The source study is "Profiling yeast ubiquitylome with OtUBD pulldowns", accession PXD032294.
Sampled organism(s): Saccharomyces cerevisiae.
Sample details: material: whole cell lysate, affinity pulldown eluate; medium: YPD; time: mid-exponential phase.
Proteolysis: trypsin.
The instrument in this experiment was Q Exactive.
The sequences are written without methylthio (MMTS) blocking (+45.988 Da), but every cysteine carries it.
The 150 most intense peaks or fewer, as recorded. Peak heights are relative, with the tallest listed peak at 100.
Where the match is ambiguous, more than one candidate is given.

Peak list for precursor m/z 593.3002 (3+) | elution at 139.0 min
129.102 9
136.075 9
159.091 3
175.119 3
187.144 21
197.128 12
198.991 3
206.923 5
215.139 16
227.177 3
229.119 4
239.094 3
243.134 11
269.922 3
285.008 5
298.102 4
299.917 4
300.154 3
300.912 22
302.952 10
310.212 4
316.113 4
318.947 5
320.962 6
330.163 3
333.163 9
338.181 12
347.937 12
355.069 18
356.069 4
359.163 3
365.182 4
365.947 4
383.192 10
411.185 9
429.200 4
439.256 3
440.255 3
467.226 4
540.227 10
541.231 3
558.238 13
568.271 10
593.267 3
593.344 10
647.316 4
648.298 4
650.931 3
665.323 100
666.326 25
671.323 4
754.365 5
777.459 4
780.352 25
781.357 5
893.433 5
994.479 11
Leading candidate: EGEIEILTIDPTEYR
Match confidence: near certain
Error: +0.3 ppm; Backbone bonds with an ion: 12 of 14; Neutral mass: 1776.879 Da; Order taken from the database: E1-E3
Assigned peaks: 136.075 (immonium Y), 175.119 (y1), 187.144 (internal LT-CO), 197.128 (internal LT-H2O), 215.139 (internal LT), 227.177 (internal IL), 229.119 (internal ID), 243.134 (internal EI), 298.102 (b3-H2O), 300.154 (internal GEI), 316.113 (b3), 330.163 (internal TID), 333.163 (y5^2), 338.181 (y2), 411.185 (b4-H2O), 429.200 (b4), 467.226 (y3), 540.227 (b5-H2O), 541.231 (b5-H2O isotope), 558.238 (b5), 568.271 (y4), 647.316 (y5-H2O), 648.298 (y5-NH3), 665.323 (y5), 666.326 (y5 isotope), 671.323 (b6), 780.352 (y6), 781.357 (y6 isotope), 893.433 (y7), 994.479 (y8)